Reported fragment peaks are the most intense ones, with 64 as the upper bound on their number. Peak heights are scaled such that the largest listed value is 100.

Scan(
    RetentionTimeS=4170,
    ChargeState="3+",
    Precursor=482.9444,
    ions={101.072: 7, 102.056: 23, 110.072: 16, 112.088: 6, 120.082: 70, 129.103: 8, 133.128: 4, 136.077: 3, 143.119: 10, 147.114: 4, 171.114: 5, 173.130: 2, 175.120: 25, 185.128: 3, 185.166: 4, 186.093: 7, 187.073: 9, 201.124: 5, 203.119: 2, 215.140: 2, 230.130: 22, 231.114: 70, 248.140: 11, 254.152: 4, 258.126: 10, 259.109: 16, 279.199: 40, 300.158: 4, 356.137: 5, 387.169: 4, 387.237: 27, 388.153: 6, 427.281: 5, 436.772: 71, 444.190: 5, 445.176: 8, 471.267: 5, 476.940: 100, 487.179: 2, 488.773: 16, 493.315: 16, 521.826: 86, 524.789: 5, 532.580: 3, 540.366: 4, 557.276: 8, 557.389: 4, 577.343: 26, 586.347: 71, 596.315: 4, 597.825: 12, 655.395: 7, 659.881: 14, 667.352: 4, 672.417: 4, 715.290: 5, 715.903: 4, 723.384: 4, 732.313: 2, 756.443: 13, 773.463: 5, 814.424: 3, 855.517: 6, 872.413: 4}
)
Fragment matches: 175.120 is y1, 557.389 is y4, 279.199 is y4 2+, 672.417 is y5, 773.463 is y6, 387.237 is y6 2+, 436.772 is y7 2+, 493.315 is y8 2+, 521.826 is y9 2+, 586.347 is y10 2+, 659.881 is y11 2+, 427.281 is y3-NH3, 540.366 is y4-NH3, 655.395 is y5-NH3, 756.443 is y6-NH3, 855.517 is y7-NH3, 577.343 is y10-H2O 2+, 258.126 is b2-H2O, 259.109 is b2-NH3, 387.169 is b3-H2O, 388.153 is b3-NH3, 444.190 is b4-H2O, 445.176 is b4-NH3, 557.276 is b5-H2O, 872.413 is b8-H2O, 101.072 is a1, 248.140 is a2, 476.940 is p-H2O 3+, 143.119 is internal GI-CO, 171.114 is internal GI, 173.130 is internal VT-CO, 187.073 is internal EG, 201.124 is internal VT, 300.158 is internal EGI, 102.056 is imm E, 112.088 is imm R-NH3, 120.082 is imm F
Candidate sequences:
- QFEGIVTDLIRR 99%
Mods: none | Calculated mass: 1445.7991 Da | Explained intensity: 77% | Cleavages seen: 9 of 11 | Source protein: Stress-70 protein, mitochondrial (HSPA9, P38646) | Protein positions: 350-361

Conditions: The specimen is from Homo sapiens. Experimental condition: extract: whole proteome; method: triplex SILAC (light/medium/heavy), basic reversed-phase fractionation, Q Exactive; silac mix: light DMSO, medium lenalidomide 1 uM, heavy lenalidomide 10 uM; fraction: 17. Fragmented by HCD.